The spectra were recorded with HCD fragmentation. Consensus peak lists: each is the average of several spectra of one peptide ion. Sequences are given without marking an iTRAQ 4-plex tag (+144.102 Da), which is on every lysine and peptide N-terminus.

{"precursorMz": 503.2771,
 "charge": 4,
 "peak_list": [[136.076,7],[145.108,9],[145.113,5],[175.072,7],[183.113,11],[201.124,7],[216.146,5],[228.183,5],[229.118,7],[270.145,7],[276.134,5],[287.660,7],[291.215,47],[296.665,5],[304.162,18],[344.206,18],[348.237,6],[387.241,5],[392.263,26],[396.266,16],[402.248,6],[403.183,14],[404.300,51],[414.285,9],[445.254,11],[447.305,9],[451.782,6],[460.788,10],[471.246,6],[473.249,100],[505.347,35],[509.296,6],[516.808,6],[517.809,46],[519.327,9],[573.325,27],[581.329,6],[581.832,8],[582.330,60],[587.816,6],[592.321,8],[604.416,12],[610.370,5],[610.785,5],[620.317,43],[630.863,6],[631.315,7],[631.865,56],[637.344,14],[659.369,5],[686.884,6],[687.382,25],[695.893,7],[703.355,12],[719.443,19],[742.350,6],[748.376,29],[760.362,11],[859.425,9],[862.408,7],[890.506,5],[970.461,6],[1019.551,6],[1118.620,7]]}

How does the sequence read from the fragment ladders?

The precursor ion at m/z 503.2771 carries charge 4+, so its neutral mass is 2009.079 Da.

y series, read from the C-terminus, beginning at water plus a proton (19.018):
y1 291.215: +272.197 = K(+144.10)
y2 404.300: +113.085 = L/I
y3 519.327: +115.027 = D
MH+ exceeds the last y ion by 1490.76, corresponding to an open gap

b series, read from the N-terminus, starting from a proton (1.007):
b1 216.146: +215.139 = A with the terminal +144.10
b2 344.206: +128.060 = Q
b3 473.249: +129.043 = E
b4 620.317: +147.068 = F
b5 748.376: +128.059 = Q

Given the precursor mass, the b ion at 748.376 and the y ion at 519.327 break bonds that are 743.39 apart: an open gap

From these steps alone: AQEFQ(743.39 Da)DLK. Each L may be isoleucine.

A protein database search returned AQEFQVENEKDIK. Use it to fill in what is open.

743.39 Da is VENEK(itraq4), whose residues add up to 743.394.
Whole peptide: calculated 2009.079 Da, measured 2009.079.

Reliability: 99%
Explained peaks:
- y1, 291.215
- y2, 404.300
- y3, 519.327
- y4++, 396.266
- y5++, 460.788
- y6++, 517.809
- y7++, 582.330
- y8++, 631.865
- y9++, 695.893
- b1, 216.146
- b2, 344.206
- b3, 473.249
- b4, 620.317
- b5, 748.376
- y5-H2O++, 451.782
- y6-NH3++, 509.296
- y7-H2O++, 573.325
- y9-H2O++, 686.884
- y9-NH3++, 687.382
- a3, 445.254
- a4, 592.321
- int(VE-CO), 201.124
- int(VE), 229.118
- int(FQ), 276.134
- int(EK), 402.248
- int(NEKD), 631.315
- intact tag, 145.108